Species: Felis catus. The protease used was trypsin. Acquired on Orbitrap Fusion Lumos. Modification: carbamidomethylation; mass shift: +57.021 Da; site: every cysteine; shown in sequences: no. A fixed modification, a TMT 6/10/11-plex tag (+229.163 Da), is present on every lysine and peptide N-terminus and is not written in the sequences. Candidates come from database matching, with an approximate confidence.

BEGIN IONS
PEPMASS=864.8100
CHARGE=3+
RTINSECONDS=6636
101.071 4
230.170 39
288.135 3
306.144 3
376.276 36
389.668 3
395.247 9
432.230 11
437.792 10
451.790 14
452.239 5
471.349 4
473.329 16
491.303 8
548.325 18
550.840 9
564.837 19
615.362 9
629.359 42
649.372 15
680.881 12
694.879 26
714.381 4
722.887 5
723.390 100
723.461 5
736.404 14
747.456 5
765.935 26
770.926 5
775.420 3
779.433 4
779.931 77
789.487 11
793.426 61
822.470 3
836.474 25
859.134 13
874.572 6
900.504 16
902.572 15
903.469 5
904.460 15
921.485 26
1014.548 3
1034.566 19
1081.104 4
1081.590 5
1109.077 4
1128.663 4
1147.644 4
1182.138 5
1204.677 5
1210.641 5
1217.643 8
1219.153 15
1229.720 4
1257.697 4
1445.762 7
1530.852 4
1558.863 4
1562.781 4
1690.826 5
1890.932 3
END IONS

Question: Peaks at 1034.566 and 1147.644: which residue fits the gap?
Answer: Observed 113.078, residue mass 113.084, matched to leucine or isoleucine (L/I).

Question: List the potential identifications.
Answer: SDKLPEEMGLLQGSTGDK
Match probability: 99%

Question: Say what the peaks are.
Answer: Imm-Q at 101.071; cleaved tag at 230.170; y1+ at 376.276; b3++ at 395.247; b2+ at 432.230; b4++ at 451.790; y7-H2O++ at 452.239; KL internal at 471.349; y2+ at 491.303; y3+ at 548.325; b6++ at 564.837; b7++ at 629.359; y4+ at 649.372; b8++ at 694.879; b9-H2O++ at 714.381; b9++ at 723.390; y5+ at 736.404; b10-H2O++ at 770.926; y6-H2O+ at 775.420; b10++ at 779.931; b3+ at 789.487; y6+ at 793.426; b11++ at 836.474; prec-NH3+++ at 859.134; a4+ at 874.572; b12++ at 900.504; b4+ at 902.572; y7-H2O+ at 903.469; y7-NH3+ at 904.460; y7+ at 921.485; b15-NH3++ at 1014.548; y8+ at 1034.566; y16++ at 1081.104; b17++ at 1109.077; b6+ at 1128.663; y9+ at 1147.644; y10+ at 1204.677; b9+ at 1445.762; a10+ at 1530.852; b10+ at 1558.863

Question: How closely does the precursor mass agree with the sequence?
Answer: From the calculated m/z, 864.8101, an error of -0.1 ppm follows.

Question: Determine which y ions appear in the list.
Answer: y1, y2, y3, y4, y5, y6, y7, y8, y9, y10 and y16.

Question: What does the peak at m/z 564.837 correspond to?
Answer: Peak at m/z 564.837, assigned b6++: the first 6 residues (SDKLPE), charge 2+.